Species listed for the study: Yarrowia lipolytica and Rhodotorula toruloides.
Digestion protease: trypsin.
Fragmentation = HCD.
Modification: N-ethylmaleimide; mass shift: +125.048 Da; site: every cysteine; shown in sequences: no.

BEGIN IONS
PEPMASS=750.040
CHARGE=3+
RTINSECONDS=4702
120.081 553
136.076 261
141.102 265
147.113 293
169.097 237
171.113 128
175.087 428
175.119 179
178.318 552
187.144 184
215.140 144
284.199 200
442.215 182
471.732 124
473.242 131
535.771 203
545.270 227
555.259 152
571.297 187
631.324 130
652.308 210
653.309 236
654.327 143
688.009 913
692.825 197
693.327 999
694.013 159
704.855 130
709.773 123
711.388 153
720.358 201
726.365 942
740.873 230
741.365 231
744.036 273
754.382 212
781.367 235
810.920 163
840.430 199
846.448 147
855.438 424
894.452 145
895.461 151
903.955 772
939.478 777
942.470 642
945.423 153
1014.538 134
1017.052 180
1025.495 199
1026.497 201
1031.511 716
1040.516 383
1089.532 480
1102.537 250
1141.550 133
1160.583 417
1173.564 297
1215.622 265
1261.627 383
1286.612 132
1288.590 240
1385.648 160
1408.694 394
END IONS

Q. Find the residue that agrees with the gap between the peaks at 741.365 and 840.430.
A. A difference of 99.065 is observed; it matches valine (V), residue mass 99.068.

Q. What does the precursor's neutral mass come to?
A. Taking the proton mass 1.00728 off the m/z and then multiplying by 3 gives 2247.098 Da.

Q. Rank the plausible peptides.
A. APW[Oxidation]AGELVFTAFSGSHQDAIK
Match confidence: 0.90

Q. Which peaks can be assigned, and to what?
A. 147.113 y1 | 711.388 y6 | 855.438 y8 | 942.470 y9 | 471.732 y9(2+) | 1089.532 y10 | 545.270 y10(2+) | 1160.583 y11 | 1261.627 y12 | 631.324 y12(2+) | 1408.694 y13 | 704.855 y13(2+) | 754.382 y14(2+) | 810.920 y15(2+) | 903.955 y17(2+) | 939.478 y18(2+) | 1040.516 y19(2+) | 694.013 y19(3+) | 726.365 y20(3+) | 169.097 b2 | 442.215 b4 | 741.365 b7 | 840.430 b8 | 895.461 y17-17(2+) | 1031.511 y19-18(2+) | 1141.550 b11-18 | 141.102 a2 | 744.036 precursor-18(3+) | 120.081 imm. F